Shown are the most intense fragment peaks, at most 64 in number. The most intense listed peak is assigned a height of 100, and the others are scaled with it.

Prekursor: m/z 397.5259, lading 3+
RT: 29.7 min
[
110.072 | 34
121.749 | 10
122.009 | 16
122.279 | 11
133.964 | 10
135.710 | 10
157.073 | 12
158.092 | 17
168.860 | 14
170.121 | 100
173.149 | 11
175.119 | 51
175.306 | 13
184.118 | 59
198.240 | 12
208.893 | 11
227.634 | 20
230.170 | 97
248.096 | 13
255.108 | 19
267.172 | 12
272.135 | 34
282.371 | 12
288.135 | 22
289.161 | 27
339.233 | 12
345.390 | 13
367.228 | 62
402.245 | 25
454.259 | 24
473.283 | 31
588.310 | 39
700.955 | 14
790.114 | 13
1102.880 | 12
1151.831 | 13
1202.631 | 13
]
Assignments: 110.07 is imm(H) | 158.09 is y1-NH3 | 175.12 is y1 | 184.12 is b1(2+) | 227.63 is b2(2+) | 230.17 is tag ion | 272.14 is y2-NH3 | 289.16 is y2 | 339.23 is a1 | 367.23 is b1 | 402.25 is y3 | 454.26 is b2 | 473.28 is y4 | 588.31 is y5
Proposed peptide: [+229.1629]-HSC[+45.9877]DALNR (prob. 0.99)
Molecular formula: C44[13C]4H80N15[15N]O15S2
Calculated monoisotopic mass: 1189.5535 Da
Precursor mass error: +2.0 ppm
Explained intensity: 58%
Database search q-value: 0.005
Protein: Pyridoxal-dependent decarboxylase domain-containing protein 1 (PDXDC1, A0A5F9DKU8)
Protein positions: 462-469
Protein's organism: Oryctolagus cuniculus
Measured neutral mass: 1189.556 Da

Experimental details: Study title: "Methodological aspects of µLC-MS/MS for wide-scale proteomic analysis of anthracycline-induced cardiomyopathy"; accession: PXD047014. Organism(s): Oryctolagus cuniculus. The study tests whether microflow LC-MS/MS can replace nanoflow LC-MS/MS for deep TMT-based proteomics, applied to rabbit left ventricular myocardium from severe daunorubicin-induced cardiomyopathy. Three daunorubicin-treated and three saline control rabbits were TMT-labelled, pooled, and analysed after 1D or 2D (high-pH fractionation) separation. Sample conditions: strain: New Zealand White; material: left ventricular myocardium; tmt channels: daunorubicin-treated and saline control, 3 animals each. The protease used was trypsin. Acquisition details: instrument Q Exactive, fragmentation HCD.